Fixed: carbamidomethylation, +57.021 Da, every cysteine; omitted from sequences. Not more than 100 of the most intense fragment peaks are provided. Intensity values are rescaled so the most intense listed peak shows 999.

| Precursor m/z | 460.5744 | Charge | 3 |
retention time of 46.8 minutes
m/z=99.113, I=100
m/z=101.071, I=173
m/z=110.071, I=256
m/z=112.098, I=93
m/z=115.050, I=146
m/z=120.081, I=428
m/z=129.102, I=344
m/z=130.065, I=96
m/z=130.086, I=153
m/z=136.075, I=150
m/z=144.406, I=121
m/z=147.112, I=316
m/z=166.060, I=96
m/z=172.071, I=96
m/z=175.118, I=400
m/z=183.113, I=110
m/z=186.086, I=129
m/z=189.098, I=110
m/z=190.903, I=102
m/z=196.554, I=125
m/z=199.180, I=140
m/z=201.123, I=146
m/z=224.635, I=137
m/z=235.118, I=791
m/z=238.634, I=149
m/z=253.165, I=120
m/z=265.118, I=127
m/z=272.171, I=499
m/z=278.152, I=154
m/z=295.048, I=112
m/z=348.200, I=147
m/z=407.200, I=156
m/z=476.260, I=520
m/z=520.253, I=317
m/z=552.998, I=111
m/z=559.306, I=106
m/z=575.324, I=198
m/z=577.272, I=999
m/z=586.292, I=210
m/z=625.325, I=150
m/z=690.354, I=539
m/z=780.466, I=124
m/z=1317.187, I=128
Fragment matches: immonium Q (101.07); immonium H (110.07); int GG (115.05); y1-H2O (129.10); y1-NH3 (130.09); y1 (147.11); int GGG (172.07); int GQ (186.09); b2 (235.12); b4++ (238.63); y2 (278.15); b3 (348.20); b4 (476.26); y5 (520.25); b5 (575.32); y6 (577.27); b6 (690.35)
Putative IDs:
1. PHIQVDIGGGQMK [secure]
Modifications: none | Elemental formula: C59H98N18O18S | Precursor error: -1.0 ppm | Explained intensity: 56% | Bonds covered: 9 of 12 | Source protein: Endoplasmic reticulum chaperone BIP (HSPA5, A0A671V0X6) | Neutral mass: 1378.701 Da | Order taken from the database: P1-H2, G9-Q11

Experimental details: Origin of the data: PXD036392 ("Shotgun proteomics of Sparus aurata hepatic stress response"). The sample derives from Sparus aurata. Label-free shotgun proteomics of gilthead seabream liver to characterise the hepatic stress response. Three separate trials (overcrowding, repeated net handling with air exposure, and hypoxia) each compared a control group with a challenged group in triplicate tanks, with two fish sampled per tank. Sample conditions: material: liver; trial: overcrowding; time: 54 days. Cleavage enzyme: trypsin. Acquisition was done on Q Exactive.